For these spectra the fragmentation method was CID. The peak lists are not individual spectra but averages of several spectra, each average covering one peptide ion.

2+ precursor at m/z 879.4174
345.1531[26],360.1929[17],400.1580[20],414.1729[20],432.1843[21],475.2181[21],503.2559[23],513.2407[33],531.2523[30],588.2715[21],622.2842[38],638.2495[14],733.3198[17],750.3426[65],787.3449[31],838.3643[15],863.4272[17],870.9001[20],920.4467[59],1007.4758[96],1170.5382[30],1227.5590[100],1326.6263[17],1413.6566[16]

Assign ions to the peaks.
345.1531 (b3); 360.1929 (y3); 414.1729 (b4-18); 432.1843 (b4); 475.2181 (y4); 503.2559 (a5); 513.2407 (b5-18); 531.2523 (b5); 588.2715 (b6); 622.2842 (y5); 733.3198 (b7-18); 750.3426 (y6); 787.3449 (y14^2); 838.3643 (b8); 863.4272 (y7); 870.9001 (precursor-17^2); 920.4467 (y8); 1007.4758 (y9); 1170.5382 (y10); 1227.5590 (y11); 1326.6263 (y12); 1413.6566 (y13)

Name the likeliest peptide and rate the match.
1) IAC[Carbamidomethyl]SVGYSGIQFDANR (prob. 99%)